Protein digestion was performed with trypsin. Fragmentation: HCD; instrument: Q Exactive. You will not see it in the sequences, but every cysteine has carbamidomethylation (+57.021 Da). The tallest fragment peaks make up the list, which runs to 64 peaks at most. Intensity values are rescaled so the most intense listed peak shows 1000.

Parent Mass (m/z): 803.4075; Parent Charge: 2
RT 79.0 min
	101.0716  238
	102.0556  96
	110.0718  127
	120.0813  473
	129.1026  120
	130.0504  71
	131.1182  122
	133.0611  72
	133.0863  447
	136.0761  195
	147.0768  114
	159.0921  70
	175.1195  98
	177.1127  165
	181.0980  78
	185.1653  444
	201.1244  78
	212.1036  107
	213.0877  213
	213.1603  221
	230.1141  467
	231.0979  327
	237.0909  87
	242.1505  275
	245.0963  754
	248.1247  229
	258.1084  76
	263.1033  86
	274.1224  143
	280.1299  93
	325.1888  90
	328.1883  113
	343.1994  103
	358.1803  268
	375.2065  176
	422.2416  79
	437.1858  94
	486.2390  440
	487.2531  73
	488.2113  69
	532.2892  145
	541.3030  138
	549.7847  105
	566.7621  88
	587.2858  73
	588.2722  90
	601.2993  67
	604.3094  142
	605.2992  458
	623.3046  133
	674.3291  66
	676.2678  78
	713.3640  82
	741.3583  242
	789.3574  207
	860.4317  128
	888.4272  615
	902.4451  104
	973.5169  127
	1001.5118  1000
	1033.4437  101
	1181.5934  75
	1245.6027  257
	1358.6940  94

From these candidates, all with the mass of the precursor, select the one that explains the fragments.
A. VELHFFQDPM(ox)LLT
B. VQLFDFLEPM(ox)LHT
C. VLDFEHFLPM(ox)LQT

Option C, VLDFEHFLPM(ox)LQT. b and y ions matched in the spectrum: 0 for A, 0 for B and 11 for C.

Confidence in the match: confident
Peak labels: 1001.5118 b8; 245.0963 internal PM(ox); 888.4272 b7; 120.0813 immonium F; 230.1141 y2-H2O; 605.2992 y5; 185.1653 a2; 486.2390 internal PM(ox)LQ; 231.0979 y2-NH3; 242.1505 internal LQ; 358.1803 internal LPM(ox); 1245.6027 b10; 741.3583 b6; 101.0716 immonium Q; 248.1247 y2; 213.1603 b2; 541.3030 y5-CH4SO; 623.3046 b10++; 860.4317 a7; 110.0718 immonium H; 973.5169 a8; 328.1883 b3; 549.7847 b9++; 343.1994 y3-H2O; 102.0556 y1-H2O; 1358.6940 b11; 588.2722 y5-NH3; 263.1033 internal DF; 713.3640 a6; 587.2858 y5-H2O